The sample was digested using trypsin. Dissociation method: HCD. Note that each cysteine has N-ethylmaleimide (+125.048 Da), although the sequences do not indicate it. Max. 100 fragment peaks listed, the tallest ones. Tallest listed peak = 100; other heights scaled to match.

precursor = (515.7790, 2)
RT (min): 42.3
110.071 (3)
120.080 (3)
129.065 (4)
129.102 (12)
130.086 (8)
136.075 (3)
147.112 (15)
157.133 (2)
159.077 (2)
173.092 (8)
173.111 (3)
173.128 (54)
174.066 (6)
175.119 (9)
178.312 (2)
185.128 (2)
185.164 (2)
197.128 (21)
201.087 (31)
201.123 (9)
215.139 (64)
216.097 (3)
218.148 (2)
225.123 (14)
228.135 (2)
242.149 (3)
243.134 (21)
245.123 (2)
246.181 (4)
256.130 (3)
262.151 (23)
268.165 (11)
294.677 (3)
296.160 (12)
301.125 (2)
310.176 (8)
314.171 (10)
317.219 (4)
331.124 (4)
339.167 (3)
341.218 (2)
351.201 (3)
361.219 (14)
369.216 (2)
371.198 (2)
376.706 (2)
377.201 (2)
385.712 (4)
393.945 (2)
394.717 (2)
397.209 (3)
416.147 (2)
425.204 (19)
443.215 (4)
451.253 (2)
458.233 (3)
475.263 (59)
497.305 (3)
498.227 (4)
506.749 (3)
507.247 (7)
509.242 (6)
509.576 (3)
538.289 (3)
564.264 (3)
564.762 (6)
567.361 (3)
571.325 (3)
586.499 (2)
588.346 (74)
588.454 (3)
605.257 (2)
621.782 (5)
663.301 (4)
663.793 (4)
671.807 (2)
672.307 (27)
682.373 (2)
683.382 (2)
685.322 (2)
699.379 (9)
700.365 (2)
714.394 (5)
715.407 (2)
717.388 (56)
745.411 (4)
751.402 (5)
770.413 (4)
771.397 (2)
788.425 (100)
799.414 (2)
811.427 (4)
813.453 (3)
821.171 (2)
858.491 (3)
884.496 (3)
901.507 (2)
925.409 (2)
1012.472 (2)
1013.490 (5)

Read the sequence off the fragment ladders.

Precursor m/z = 515.7790, charge = 2+, neutral mass = 1029.543 Da.

y series, C-terminal end first, starting from the mass of water plus a proton (19.018):
y1 175.119: +156.101 = R
y2 262.151: +87.032 = S
y3 361.219: +99.068 = V
y4 475.263: +114.044 = N
y5 588.346: +113.083 = L/I
y6 717.388: +129.042 = E
y7 788.425: +71.037 = A
y8 901.507: +113.082 = L/I
Gap from the last y ion to MH+: 129.04 = E

b series, N-terminal residue first, counted from a proton (1.007):
b2 243.134: +242.127 = a gap (could be E + L/I, or K + N, in either order)
b3 314.171: +71.037 = A
b4 443.215: +129.044 = E

Sequence matched: ELAELNVSR (theoretical mass 1029.545 Da). Note that the steps do not separate L from I.

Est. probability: 99%
Peaks accounted for: 157.133 int(LA-28); 173.092 int(AE-28); 175.119 y1; 185.128 int(LA); 201.087 int(AE); 215.139 a2; 225.123 b2-18; 228.135 int(LN); 243.134 b2; 245.123 y2-17; 262.151 y2; 294.677 y5^2; 296.160 b3-18; 314.171 b3; 361.219 y3; 385.712 y7-18^2; 394.717 y7^2; 425.204 b4-18; 443.215 b4; 458.233 y4-17; 475.263 y4; 538.289 b5-18; 571.325 y5-17; 588.346 y5; 699.379 y6-18; 700.365 y6-17; 717.388 y6; 751.402 b7-18; 770.413 y7-18; 771.397 y7-17; 788.425 y7; 901.507 y8